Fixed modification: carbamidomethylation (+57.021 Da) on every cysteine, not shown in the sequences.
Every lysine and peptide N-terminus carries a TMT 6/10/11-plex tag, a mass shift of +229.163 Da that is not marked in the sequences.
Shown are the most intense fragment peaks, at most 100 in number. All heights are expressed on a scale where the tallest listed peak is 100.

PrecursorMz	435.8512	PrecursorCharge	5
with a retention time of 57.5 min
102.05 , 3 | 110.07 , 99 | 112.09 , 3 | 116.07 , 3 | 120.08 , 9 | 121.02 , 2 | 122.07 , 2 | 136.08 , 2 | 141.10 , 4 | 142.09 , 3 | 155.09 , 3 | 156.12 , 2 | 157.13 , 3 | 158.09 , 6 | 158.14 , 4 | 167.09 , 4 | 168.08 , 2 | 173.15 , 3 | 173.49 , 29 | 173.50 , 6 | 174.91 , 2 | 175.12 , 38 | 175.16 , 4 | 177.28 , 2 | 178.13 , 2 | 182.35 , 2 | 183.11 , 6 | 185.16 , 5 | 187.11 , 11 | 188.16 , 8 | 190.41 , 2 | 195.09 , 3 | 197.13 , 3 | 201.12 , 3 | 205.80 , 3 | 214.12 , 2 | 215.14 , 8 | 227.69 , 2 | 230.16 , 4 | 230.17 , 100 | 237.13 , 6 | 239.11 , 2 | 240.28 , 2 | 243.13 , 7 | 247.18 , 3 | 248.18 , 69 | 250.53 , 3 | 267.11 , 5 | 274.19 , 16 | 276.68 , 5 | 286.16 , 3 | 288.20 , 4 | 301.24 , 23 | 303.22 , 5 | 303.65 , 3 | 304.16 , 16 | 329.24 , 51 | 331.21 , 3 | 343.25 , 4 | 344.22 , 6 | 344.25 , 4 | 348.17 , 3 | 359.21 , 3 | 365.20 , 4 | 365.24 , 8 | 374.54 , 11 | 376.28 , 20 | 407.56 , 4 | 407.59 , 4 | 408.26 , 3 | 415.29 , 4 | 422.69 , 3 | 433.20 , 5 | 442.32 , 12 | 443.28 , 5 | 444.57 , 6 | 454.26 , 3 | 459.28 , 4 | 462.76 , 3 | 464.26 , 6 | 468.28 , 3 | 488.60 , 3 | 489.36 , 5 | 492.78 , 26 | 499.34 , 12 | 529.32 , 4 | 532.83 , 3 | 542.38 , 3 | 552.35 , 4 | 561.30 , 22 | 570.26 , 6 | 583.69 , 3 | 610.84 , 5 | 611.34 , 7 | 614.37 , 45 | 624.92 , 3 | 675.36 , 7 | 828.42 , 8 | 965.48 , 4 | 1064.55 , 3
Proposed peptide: VLGDVIEVHGKHEER (confidence 99%)
Modified residues: only the fixed ones
Formula: C90[13C]8H161N25[15N]2O28
Calculated mass: 2174.2213 Da
Explained intensity: 59%
Bonds covered: 13 of 14
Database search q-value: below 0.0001
Observed mass: 2174.220 Da
Order not shown by the fragments: V5-I6
Fragment ions: 102.05 imm E; 110.07 imm H; 112.09 imm R-NH3; 158.09 y1-NH3; 167.09 internal HG-CO; 175.12 y1; 195.09 internal HG; 215.14 internal IE-CO; 230.17 cleaved tag; 237.13 internal VH; 239.11 internal HE-CO; 243.13 internal IE; 267.11 internal HE; 301.24 a1; 304.16 y2; 329.24 b1; 374.54 y7+++; 407.56 y8+++; 415.29 internal GK; 433.20 y3; 442.32 b2; 464.26 y5++; 492.78 y6++; 499.34 b3; 552.35 internal HGK; 561.30 y7++; 570.26 y4; 610.84 y8++; 611.34 y8++ isotope; 614.37 b4; 675.36 y9++

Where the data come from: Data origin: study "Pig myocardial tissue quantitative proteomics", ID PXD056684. Sample origin: Sus scrofa domesticus. Conditions of this sample: strain: Large White; material: myocardial tissue. Proteins were proteolysed with trypsin. MS/MS on Orbitrap Fusion, fragmentation by HCD.